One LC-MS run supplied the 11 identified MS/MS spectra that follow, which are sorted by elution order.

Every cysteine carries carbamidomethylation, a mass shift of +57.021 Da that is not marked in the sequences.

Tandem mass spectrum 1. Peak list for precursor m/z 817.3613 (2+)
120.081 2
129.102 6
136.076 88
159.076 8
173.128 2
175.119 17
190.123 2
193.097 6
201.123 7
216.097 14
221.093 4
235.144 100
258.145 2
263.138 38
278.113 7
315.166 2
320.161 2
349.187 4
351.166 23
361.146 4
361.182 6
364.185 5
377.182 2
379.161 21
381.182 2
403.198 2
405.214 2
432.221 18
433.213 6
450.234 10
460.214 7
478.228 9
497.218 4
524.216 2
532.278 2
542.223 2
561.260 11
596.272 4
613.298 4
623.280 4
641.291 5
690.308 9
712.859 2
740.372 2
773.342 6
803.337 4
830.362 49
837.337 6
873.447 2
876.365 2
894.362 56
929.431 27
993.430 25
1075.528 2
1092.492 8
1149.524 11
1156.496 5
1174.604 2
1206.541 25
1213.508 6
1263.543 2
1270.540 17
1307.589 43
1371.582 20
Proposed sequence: YVTGGYVGM(+15.99)EEAGER 99%
Protein match: Protochlorophyllide reductase (PTTT1_LOCUS38559, A0A8J9X6P2) | Taxon: Phaeodactylum tricornutum
Fragment annotation:
- 235.144: a_2
- 136.076: imm Y
- 894.362: y_8
- 830.362: y_8-CH4SO
- 1307.589: y_13-CH4SO
- 263.138: b_2
- 929.431: y_9-CH4SO
- 993.430: y_9
- 1206.541: y_12-CH4SO
- 379.161: int TGGY
- 1371.582: y_13
- 432.221: y_4
- 175.119: y_1
- 1270.540: y_12
- 216.097: int TGG
- 561.260: y_5
- 450.234: a_5
- 690.308: y_6
- 478.228: b_5
- 1092.492: y_10-CH4SO
- 159.076: int TG
- 278.113: int GGY
- 201.123: int VT
- 460.214: b_5-H2O
- 361.182: y_3
- 837.337: y_7
- 773.342: y_7-CH4SO
- 1213.508: y_11
- 193.097: int GY-CO
- 1156.496: y_10
- 364.185: b_3
- 641.291: b_6
- 613.298: a_6
- 623.280: b_6-H2O
- 497.218: y_9 2+
- 221.093: int GY
- 320.161: int GYV
- 377.182: int GGYV
- 403.198: b_4-H2O
- 315.166: int VTGG
- 258.145: int VTG
- 173.128: int VT-CO

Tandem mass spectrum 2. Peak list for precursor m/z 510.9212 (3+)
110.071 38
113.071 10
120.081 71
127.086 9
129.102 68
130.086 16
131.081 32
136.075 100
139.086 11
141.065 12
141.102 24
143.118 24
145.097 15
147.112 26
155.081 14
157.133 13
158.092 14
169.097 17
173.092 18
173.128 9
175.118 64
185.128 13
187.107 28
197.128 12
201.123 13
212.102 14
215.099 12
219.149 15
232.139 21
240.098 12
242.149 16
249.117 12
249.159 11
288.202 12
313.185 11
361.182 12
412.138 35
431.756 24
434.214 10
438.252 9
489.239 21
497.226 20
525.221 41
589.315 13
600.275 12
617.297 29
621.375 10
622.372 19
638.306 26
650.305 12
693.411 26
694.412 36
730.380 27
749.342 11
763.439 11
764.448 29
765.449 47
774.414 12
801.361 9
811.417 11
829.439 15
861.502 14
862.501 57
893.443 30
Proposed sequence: HGGCIIYLQQEGR 99%
Protein match: GTP cyclohydrolase II (PHATRDRAFT_10882, B7FTK6) | Taxon: Phaeodactylum tricornutum
Fragment annotation:
- 136.075: imm Y
- 175.118: y_1
- 525.221: b_5
- 110.071: imm H
- 412.138: b_4
- 893.443: y_7
- 617.297: y_5
- 730.380: y_6
- 638.306: b_6
- 489.239: y_4
- 232.139: y_2
- 497.226: a_5
- 158.092: y_1-NH3
- 361.182: y_3
- 650.305: b_11 2+
- 600.275: y_5-NH3
- 801.361: b_7

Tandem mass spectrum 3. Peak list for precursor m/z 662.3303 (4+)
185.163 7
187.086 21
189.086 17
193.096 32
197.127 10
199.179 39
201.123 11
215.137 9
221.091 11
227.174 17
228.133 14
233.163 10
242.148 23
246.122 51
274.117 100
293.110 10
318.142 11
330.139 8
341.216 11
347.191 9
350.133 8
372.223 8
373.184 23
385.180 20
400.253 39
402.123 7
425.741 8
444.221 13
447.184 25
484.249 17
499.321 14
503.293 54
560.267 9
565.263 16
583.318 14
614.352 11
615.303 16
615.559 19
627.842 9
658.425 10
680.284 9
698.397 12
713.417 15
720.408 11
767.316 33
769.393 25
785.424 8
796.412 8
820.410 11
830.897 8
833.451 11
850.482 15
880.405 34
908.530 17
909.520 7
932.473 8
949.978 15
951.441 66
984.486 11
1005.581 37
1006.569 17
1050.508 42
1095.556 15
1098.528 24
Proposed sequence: TSPGYEISENEGKYQIHVDVPGVK 90%
Protein match: SHSP domain-containing protein (PTTT1_LOCUS29852, A0A8J9X3Q3) | Taxon: Phaeodactylum tricornutum
Fragment annotation:
- 400.253: y_4
- 189.086: b_2
- 713.417: y_7
- 850.482: y_8
- 949.978: y_17 2+
- 499.321: y_5
- 833.451: y_8-NH3
- 720.408: y_13 2+
- 614.352: y_6
- 627.842: y_11 2+
- 425.741: y_8 2+

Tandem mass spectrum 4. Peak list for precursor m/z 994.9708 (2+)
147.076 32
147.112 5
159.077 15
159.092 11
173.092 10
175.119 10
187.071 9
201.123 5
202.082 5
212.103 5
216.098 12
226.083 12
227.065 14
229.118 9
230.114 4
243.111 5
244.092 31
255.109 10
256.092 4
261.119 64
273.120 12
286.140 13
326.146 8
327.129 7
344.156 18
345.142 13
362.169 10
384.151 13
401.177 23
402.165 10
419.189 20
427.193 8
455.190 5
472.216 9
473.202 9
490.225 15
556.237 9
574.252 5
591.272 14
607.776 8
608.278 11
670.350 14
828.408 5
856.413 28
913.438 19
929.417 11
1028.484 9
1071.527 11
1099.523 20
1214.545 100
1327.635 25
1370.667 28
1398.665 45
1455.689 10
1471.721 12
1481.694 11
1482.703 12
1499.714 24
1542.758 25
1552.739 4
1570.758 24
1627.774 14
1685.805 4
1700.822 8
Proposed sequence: ADVIDRGEGWDLATAGTNQ 99%
Protein match: Adenylosuccinate synthetase (PHATRDRAFT_26256, B7FUM7) | Taxon: Phaeodactylum tricornutum
Fragment annotation:
- 1214.545: b_11
- 261.119: y_2
- 1398.665: b_13
- 147.076: y_1
- 244.092: y_2-NH3
- 856.413: b_8
- 1370.667: a_13
- 1327.635: b_12
- 1542.758: a_15
- 1570.758: b_15
- 1499.714: b_14
- 401.177: y_4-H2O
- 419.189: y_4
- 1099.523: b_10
- 913.438: b_9
- 344.156: y_3-H2O
- 490.225: y_5
- 159.077: a_2
- 591.272: y_6
- 1627.774: b_16
- 670.350: b_6
- 286.140: b_3
- 345.142: y_3-NH3
- 216.098: int TN
- 273.120: int GTN
- 1482.703: b_14-NH3
- 1471.721: a_14
- 1481.694: b_14-H2O
- 608.278: b_11 2+ iso1
- 1071.527: a_10
- 159.092: imm W
- 255.109: int GTN-H2O
- 173.092: int AT
- 362.169: y_3
- 402.165: y_4-NH3
- 229.118: int ID
- 187.071: b_2
- 473.202: y_5-NH3
- 472.216: y_5-H2O
- 607.776: b_11 2+
- 243.111: y_2-H2O
- 212.103: int TAG-H2O
- 574.252: y_6-NH3
- 201.123: int ID-CO
- 1552.739: b_15-H2O
- 230.114: int TAG
- 1685.805: y_16-H2O

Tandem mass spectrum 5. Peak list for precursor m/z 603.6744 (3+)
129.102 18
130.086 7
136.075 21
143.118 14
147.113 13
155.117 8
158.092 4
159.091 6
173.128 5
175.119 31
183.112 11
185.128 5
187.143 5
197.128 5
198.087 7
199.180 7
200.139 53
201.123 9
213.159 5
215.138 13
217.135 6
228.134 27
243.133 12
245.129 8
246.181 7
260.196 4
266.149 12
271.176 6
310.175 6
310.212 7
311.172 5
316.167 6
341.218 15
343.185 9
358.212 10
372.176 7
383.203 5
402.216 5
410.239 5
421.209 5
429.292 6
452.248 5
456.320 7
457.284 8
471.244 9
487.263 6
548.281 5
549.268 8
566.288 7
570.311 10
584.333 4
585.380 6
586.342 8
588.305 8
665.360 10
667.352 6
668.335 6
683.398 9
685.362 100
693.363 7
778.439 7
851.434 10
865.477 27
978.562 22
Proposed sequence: LEEVVILNTIPTSPQR 99%
Protein match: ribose-phosphate diphosphokinase (PTTT1_LOCUS5189, A0A8J9X026) | Taxon: Phaeodactylum tricornutum
Fragment annotation:
- 685.362: y_6
- 175.119: y_1
- 215.138: a_2
- 243.133: b_2
- 570.311: b_5
- 343.185: y_6 2+
- 471.244: b_4
- 683.398: b_6
- 588.305: y_5
- 372.176: b_3
- 487.263: y_4
- 668.335: y_6-NH3
- 667.352: y_6-H2O
- 383.203: y_3-NH3
- 158.092: y_1-NH3
Another precursor seems to contribute: NLLSLVQQYK/2 at m/z 603.35, with y_1 147.113, b_2 228.134, y_2 310.175, b_3 341.218, y_4 566.288, y_5 665.360, y_7 865.477, y_8 978.562

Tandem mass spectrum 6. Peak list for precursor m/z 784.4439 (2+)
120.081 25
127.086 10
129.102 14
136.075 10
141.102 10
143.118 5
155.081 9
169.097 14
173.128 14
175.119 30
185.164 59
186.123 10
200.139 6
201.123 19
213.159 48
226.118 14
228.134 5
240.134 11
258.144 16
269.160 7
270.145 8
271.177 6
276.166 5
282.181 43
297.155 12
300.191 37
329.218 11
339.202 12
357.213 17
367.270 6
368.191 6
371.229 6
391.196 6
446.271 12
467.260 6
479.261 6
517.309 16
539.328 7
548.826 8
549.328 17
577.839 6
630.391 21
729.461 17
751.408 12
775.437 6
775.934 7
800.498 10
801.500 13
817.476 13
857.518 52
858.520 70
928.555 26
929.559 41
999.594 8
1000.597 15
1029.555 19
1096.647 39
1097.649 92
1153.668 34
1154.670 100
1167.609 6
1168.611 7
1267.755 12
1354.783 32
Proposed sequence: (+42.01)-INIRPDEISSIIR 90%
Protein match: ATP synthase subunit alpha, chloroplastic (atpA, A0T0F1) | Taxon: Phaeodactylum tricornutum
Fragment annotation:
- 175.119: y_1
- 1029.555: y_9
- 817.476: y_7
- 751.408: b_6
- 270.145: b_2
- 775.934: precursor-NH3 2+
- 539.328: b_4
- 271.177: y_2-NH3
- 775.437: precursor-H2O 2+
Another precursor seems to contribute: VISLGPAAGAVIAGLTR/2 at m/z 783.47, with b_2 213.159, y_2 276.166, b_3 300.191, y_4 446.271, y_5 517.309, y_6 630.391, y_7 729.461, y_8 800.498, y_9 857.518, y_10 928.555, y_11 999.594, y_12 1096.647, y_13 1153.668

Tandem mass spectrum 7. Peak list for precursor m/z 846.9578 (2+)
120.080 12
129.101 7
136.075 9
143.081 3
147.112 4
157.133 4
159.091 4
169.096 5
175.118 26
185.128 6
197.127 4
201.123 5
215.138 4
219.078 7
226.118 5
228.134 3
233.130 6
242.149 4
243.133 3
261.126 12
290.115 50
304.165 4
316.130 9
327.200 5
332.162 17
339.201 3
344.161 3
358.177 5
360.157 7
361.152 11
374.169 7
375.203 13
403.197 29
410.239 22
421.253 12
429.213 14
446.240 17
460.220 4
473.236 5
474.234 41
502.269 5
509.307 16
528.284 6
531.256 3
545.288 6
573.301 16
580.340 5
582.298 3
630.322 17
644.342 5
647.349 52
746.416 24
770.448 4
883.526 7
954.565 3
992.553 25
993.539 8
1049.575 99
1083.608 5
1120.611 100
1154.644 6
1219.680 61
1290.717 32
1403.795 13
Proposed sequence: AAM(+15.99)LAVAGFVVPEFVR 99%
Protein match: Uncharacterized protein (PTTT1_LOCUS15981, A0A8J9SJA6) | Taxon: Phaeodactylum tricornutum
Fragment annotation:
- 1120.611: y_10
- 1049.575: y_9
- 1219.680: y_11
- 647.349: y_5
- 290.115: b_3
- 474.234: b_5
- 1290.717: y_12
- 403.197: b_4
- 175.118: y_1
- 992.553: y_8
- 746.416: y_6
- 410.239: b_5-CH4SO
- 446.240: a_5
- 630.322: y_5-NH3
- 332.162: int AM(+15.99)L
- 573.301: b_6
- 509.307: b_6-CH4SO
- 375.203: a_4
- 1403.795: y_13
- 120.080: imm F
- 261.126: int M(+15.99)L
- 421.253: y_3
- 219.078: int AM(+15.99)
- 374.169: int PEF
- 233.130: int M(+15.99)L-CO
- 185.128: int LA
- 580.340: b_7-CH4SO
- 473.236: int VPEF
- 644.342: b_7
- 226.118: b_3-CH4SO
- 304.165: int GFV
- 197.127: int VP
- 157.133: int LA-CO
- 242.149: int AVA
- 228.134: int VAG
- 143.081: b_2
- 339.201: b_4-CH4SO

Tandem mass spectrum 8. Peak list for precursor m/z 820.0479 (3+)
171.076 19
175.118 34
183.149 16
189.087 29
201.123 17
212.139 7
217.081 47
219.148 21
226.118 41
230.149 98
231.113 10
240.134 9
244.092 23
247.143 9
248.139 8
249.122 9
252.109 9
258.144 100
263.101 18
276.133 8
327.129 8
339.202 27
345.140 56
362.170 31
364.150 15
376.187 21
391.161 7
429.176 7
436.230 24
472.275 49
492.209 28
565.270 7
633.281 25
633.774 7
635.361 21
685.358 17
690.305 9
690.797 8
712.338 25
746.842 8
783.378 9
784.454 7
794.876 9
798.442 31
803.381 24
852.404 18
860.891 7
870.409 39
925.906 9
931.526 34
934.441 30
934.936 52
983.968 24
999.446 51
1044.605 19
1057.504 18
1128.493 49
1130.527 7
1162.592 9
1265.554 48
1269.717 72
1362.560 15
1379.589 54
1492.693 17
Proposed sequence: TDQFVFDLLNHEESAFEFNR 99%
Protein match: Uncharacterized protein (PTTT1_LOCUS22169, A0A8J9X2B5) | Taxon: Phaeodactylum tricornutum
Fragment annotation:
- 345.140: b_3
- 1379.589: y_11
- 934.936: y_15 2+ iso1
- 999.446: y_8
- 1128.493: y_9
- 1265.554: y_10
- 217.081: b_2
- 870.409: y_7
- 175.118: y_1
- 362.170: int VFD
- 934.441: y_15 2+
- 189.087: a_2
- 492.209: b_4
- 712.338: y_5
- 633.281: y_10 2+
- 803.381: y_13 2+
- 436.230: y_3
- 983.968: y_16 2+
- 244.092: int DQ
- 376.187: int FDL
- 219.148: int FV-CO
- 263.101: int FD
- 852.404: y_7-H2O
- 1057.504: y_17 2+
- 1492.693: y_12
- 1362.560: y_11-NH3
- 783.378: y_6
- 925.906: y_15-NH3 2+
- 252.109: int NH
- 690.305: y_11 2+
- 794.876: b_13 2+
- 247.143: int FV
- 327.129: b_3-H2O
- 276.133: int QF
- 746.842: y_12 2+
- 248.139: int QF-CO
- 860.891: y_14 2+
- 565.270: y_4
- 391.161: int DQF

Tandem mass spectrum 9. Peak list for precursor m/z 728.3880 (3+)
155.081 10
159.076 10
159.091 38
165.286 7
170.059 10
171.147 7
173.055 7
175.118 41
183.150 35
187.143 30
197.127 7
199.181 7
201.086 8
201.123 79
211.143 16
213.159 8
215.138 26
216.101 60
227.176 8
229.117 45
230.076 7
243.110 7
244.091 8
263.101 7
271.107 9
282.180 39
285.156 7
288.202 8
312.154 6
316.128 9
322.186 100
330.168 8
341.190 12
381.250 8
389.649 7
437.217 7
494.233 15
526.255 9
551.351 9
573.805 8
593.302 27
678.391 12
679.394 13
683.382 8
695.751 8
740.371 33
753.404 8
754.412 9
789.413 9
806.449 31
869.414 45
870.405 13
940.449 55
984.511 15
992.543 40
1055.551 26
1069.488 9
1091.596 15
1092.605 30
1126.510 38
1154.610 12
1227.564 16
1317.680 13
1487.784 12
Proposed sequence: WEPLAVGLYVATEALTQHGK 90%
Protein match: Uncharacterized protein (PHATRDRAFT_50441, B7GE47) | Taxon: Phaeodactylum tricornutum
Fragment annotation:
- 159.091: imm W
- 1055.551: y_10
- 984.511: y_9
- 1317.680: y_12
- 341.190: y_3
- 1487.784: y_14
- 1154.610: y_11
- 316.128: b_2
- 754.412: y_7
- 753.404: b_7
- 683.382: y_6

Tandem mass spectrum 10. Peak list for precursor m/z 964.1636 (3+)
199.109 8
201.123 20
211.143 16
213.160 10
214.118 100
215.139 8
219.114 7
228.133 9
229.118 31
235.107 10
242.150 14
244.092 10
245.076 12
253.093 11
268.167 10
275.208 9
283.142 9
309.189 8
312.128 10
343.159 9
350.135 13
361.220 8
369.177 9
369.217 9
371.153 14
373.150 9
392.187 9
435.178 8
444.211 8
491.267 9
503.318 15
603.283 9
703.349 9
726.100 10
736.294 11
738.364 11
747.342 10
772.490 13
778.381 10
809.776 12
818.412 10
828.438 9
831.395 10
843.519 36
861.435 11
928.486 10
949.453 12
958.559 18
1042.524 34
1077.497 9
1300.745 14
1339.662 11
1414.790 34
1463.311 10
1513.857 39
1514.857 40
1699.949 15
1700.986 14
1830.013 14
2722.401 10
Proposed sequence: NVIDYAAEWESVVNTQIDAGLVEVKK 90%
Protein match: Uncharacterized protein (PTTT1_LOCUS4007, A0A8J9RYR7) | Taxon: Phaeodactylum tricornutum
Fragment annotation:
- 214.118: b_2
- 1514.857: y_14 iso1
- 1513.857: y_14
- 1414.790: y_13
- 958.559: y_9
- 1699.949: y_16
- 503.318: y_4
- 242.150: int AGL
- 1300.745: y_12
- 772.490: y_7
- 350.135: int DYA
- 244.092: int DAG
- 275.208: y_2
- 309.189: b_3-H2O

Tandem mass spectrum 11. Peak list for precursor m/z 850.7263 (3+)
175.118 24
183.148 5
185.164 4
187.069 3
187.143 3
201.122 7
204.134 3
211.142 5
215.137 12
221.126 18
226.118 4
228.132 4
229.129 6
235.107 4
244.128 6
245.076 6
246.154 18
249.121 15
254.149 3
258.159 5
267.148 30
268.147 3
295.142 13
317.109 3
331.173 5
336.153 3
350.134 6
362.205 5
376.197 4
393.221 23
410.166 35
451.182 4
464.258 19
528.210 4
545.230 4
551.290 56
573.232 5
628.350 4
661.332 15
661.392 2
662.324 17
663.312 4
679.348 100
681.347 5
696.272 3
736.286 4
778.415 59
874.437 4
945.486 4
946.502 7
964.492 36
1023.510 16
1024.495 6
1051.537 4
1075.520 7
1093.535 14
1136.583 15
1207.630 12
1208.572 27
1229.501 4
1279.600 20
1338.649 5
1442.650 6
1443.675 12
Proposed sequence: FFDYYGTLTYADEWVQSAFAR 99%
Protein match: Uncharacterized protein (PTTT1_LOCUS39312, A0A8J9TIT4) | Taxon: Phaeodactylum tricornutum
Fragment annotation:
- 679.348: y_6
- 778.415: y_7
- 551.290: y_5
- 964.492: y_8
- 410.166: b_3
- 267.148: a_2
- 175.118: y_1
- 393.221: y_3
- 1279.600: y_11
- 464.258: y_4
- 246.154: y_2
- 662.324: y_6-NH3
- 661.332: y_6-H2O
- 1093.535: y_9
- 295.142: b_2
- 215.137: int TL
- 1075.520: y_9-H2O
- 1442.650: y_12
- 350.134: int YAD
- 245.076: int DE
- 229.129: y_2-NH3
- 573.232: b_4
- 331.173: y_6-H2O 2+
- 228.132: int VQ
- 376.197: y_3-NH3
- 736.286: b_5
- 451.182: int TYAD
- 235.107: int YA
- 187.069: int AD
- 336.153: int TYA
- 187.143: int TL-CO

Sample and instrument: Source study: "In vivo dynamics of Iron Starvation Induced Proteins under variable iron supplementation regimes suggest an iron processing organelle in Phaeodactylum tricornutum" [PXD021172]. Sample source (organism): Phaeodactylum tricornutum. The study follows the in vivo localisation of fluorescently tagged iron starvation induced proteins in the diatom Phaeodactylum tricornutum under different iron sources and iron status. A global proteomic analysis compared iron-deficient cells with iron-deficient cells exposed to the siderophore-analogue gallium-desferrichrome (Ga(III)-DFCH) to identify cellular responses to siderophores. Proteins were subjected to digestion with trypsin. Acquisition instrument: Q Exactive Plus.